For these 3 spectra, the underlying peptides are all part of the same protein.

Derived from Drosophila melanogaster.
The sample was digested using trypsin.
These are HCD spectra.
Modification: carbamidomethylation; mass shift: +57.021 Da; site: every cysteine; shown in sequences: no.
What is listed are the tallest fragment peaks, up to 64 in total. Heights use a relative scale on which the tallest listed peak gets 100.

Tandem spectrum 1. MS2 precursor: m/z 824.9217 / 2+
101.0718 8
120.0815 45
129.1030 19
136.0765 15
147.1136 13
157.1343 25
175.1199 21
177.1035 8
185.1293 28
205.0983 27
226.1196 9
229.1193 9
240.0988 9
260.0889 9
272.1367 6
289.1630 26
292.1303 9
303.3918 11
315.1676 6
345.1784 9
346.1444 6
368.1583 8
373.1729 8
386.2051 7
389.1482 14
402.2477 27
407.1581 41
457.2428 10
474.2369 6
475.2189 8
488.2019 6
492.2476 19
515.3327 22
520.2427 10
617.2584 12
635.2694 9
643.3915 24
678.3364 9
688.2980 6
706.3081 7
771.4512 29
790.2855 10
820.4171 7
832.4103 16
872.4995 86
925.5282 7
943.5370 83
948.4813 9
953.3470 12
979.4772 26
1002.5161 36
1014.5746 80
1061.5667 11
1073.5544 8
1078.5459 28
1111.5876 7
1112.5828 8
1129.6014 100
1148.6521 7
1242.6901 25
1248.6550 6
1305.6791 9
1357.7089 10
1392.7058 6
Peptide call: FGSDLDAATQQLLNR
Match confidence: 99%
Peak annotations: Q immonium at 101.07; F immonium at 120.08; y_1 at 175.12; a_2 at 177.10; b_2 at 205.10; DL internal at 229.12; GSD internal at 260.09; y_2-NH3 at 272.14; y_2 at 289.16; b_3 at 292.13; GSDL internal at 373.17; b_4-H2O at 389.15; y_3 at 402.25; b_4 at 407.16; a_5 at 492.25; y_4 at 515.33; b_5 at 520.24; b_6-H2O at 617.26; b_6 at 635.27; y_5 at 643.39; b_7-H2O at 688.30; b_7 at 706.31; y_6 at 771.45; y_7 at 872.50; y_8-H2O at 925.53; y_8 at 943.54; y_9 at 1014.57; y_10-H2O at 1111.59; y_10-NH3 at 1112.58; y_10 at 1129.60; y_11 at 1242.69; y_12 at 1357.71

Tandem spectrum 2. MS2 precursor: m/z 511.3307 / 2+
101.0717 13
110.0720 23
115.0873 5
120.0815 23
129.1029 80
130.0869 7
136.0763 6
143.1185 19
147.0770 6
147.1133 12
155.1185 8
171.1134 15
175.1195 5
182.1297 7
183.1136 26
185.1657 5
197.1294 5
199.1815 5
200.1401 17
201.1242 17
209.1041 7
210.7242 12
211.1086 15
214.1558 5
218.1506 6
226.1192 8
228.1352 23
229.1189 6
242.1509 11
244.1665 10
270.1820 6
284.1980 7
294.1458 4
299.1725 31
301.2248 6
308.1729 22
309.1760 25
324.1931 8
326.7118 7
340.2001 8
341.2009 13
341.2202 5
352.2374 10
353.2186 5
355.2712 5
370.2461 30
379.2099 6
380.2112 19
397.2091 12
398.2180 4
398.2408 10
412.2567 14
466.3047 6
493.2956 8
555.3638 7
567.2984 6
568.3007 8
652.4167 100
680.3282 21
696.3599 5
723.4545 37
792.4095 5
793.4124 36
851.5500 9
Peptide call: GIKAPGIIPR
Match confidence: 99%
Peak annotations: a_2 at 143.12; b_2 at 171.11; y_1 at 175.12; APG internal at 226.12; GII internal at 284.20; y_6²⁺ at 326.71; b_4-H2O at 352.24; b_4-NH3 at 353.22; b_4 at 370.25; y_5 at 555.36; y_6 at 652.42; y_7 at 723.45; y_8 at 851.55

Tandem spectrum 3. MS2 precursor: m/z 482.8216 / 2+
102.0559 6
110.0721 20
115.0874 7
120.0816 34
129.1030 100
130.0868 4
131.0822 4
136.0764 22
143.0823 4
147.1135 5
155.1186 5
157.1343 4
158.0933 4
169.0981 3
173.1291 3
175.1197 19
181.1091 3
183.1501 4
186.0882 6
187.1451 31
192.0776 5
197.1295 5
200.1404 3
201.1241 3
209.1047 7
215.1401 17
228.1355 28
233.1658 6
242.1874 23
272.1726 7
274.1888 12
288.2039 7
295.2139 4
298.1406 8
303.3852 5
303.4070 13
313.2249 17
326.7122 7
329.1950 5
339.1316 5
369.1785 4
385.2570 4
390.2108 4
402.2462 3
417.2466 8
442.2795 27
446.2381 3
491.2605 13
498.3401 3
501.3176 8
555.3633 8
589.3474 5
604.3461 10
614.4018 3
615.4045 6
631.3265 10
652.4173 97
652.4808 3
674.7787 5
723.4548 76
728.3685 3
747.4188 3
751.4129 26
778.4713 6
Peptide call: IKAPGIIPR
Match confidence: 99%
Peak annotations: y_1-NH3 at 158.09; y_1 at 175.12; b_4-NH3²⁺ at 197.13; b_2 at 242.19; y_2 at 272.17; b_3-H2O at 295.21; b_3 at 313.22; y_6²⁺ at 326.71; y_3 at 385.26; y_4 at 498.34; y_5 at 555.36; y_6 at 652.42; y_7 at 723.45

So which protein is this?
ATP synthase subunit alpha, mitochondrial (blw, P35381).

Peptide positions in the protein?
GIKAPGIIPR (172-181), IKAPGIIPR (173-181), FGSDLDAATQQLLNR (448-462).

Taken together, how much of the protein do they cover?
Coverage by residue: 25 of 552 (5%).